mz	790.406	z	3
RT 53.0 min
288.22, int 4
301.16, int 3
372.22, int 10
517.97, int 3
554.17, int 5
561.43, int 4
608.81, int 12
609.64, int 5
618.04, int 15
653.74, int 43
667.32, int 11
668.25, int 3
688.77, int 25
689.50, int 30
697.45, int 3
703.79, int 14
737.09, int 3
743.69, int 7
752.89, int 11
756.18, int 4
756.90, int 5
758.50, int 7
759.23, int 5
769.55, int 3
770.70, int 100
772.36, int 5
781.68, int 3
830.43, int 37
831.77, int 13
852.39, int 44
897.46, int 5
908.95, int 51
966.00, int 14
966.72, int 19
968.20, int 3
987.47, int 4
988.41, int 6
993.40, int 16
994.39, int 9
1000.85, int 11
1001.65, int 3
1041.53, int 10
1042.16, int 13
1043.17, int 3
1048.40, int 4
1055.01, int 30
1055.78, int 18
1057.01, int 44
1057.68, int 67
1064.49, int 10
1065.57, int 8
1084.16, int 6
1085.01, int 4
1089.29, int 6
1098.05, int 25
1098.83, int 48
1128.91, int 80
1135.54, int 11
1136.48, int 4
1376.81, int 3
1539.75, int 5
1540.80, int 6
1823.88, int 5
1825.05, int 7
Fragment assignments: 288.22 y2 +IR; 554.17 y4 +DC(+47.98); 667.32 y5 +I; 830.43 y6 +Y; 993.40 y7 +Y; 1064.49 y8 +A; 1135.54 y9 +A; 737.09 y12++ +HSL; 301.16 b1 +(+229.16)-A; 372.22 b2 +A; 697.45 b5 +PLD; 897.46 b7 +SI; 517.97 b8++ +H; 561.43 b9++ +S; 618.04 b10++ +L; 653.74 b11++ +A; 1376.81 b12 +A; 688.77 b12++; 1539.75 b13 +Y; 770.70 b13++; 852.39 b14++ +Y; 908.95 b15++ +I; 966.00 b16++ +D; 1041.53 b17++ +C(+47.98); 1098.05 b18++ +I; 608.81 b10-H2O++; 1089.29 b18-H2O++; 994.39 y7 13C; 1065.57 y8 13C; 1136.48 y9 13C; 1540.80 b13 13C
Peptide call: (+229.16)-AAPLDSIHSLAAYYIDC(+47.98)IR
Assignment confidence: 0.90
Modified residues: a TMT 6/10/11-plex tag on the N-terminus and trioxidation on C17
Formula: C102[13C]4H166N25[15N]O33S
Monoisotopic mass: 2368.1936 Da
Explained intensity: 51%
Bonds covered: 15 of 18
Taxon: Homo sapiens
Observed mass: 2368.196 Da
Residues the ladder does not order: P3-D5, S6-I7

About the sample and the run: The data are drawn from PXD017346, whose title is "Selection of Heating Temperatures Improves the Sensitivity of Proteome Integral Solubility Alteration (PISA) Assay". Taxonomy: Homo sapiens. Conditions of this sample: material: cell line lysate. Digestion: trypsin. For these measurements the instrument was Orbitrap Fusion and fragmentation was done by CID. Expect fragment mass errors of up to 0.5 m/z.